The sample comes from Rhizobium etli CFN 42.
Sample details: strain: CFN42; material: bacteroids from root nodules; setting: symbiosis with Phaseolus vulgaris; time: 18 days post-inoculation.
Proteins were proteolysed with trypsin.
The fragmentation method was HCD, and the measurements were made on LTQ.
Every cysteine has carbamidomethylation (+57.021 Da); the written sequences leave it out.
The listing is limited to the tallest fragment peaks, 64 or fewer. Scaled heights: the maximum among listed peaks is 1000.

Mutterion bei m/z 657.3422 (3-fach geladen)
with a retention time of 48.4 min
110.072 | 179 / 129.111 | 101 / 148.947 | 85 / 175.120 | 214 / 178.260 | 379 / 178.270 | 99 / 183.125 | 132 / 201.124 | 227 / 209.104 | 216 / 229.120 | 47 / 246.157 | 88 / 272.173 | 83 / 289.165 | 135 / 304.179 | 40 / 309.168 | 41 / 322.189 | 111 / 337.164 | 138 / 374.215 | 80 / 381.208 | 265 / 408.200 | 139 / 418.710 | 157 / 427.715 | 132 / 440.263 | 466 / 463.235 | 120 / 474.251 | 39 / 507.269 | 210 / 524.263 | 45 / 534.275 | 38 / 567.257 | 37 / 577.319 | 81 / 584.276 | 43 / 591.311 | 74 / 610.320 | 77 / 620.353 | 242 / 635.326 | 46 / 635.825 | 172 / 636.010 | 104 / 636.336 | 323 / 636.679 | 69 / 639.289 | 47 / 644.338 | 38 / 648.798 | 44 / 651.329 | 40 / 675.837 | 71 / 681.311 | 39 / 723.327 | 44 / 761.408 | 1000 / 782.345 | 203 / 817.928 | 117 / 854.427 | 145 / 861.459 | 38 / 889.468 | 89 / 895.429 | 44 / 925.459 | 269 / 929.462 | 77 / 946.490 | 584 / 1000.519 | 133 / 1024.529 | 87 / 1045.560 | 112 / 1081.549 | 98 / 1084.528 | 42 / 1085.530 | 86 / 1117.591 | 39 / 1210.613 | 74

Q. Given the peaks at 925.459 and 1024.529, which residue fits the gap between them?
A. Gap: 99.070 | Match: valine (V) | Residue mass: 99.068

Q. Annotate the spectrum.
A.
| m/z | ion |
|---|---|
| 110.072 | imm(H) |
| 175.120 | y1+ |
| 201.124 | int(IS) |
| 209.104 | int(HA) |
| 272.173 | y2+ |
| 289.165 | y5++ |
| 309.168 | a4+ |
| 337.164 | b4+ |
| 381.208 | y7++ |
| 408.200 | b5+ |
| 418.710 | b9-H2O++ |
| 427.715 | b9++ |
| 440.263 | y4+ |
| 463.235 | b10++ |
| 507.269 | b6+ |
| 577.319 | y5+ |
| 620.353 | b7+ |
| 636.010 | p-CH4SO+++ |
| 675.837 | y13++ |
| 761.408 | y7+ |
| 854.427 | b9+ |
| 861.459 | b10-CH4SO+ |
| 889.468 | y8+ |
| 925.459 | b10+ |
| 929.462 | y9-NH3+ |
| 946.490 | y9+ |
| 1024.529 | b11+ |
| 1045.560 | y10+ |
| 1081.549 | b12+ |

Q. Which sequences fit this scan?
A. AAGHAVISM[Oxidation]AVGQPSHPAPR
Conf.: 99%

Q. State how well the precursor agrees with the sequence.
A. Since the calculated m/z is 657.3390, the error works out to +4.8 ppm.

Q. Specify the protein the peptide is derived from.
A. aspartate transaminase (aspB2, Q2K922), residues 27 to 46.

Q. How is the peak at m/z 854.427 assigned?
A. Assignment for m/z 854.427: b9+, i.e. the first 9 residues (AAGHAVISM), charge 1+.

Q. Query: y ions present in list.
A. y1, y2, y4, y5, y7, y8, y9, y10 and y13.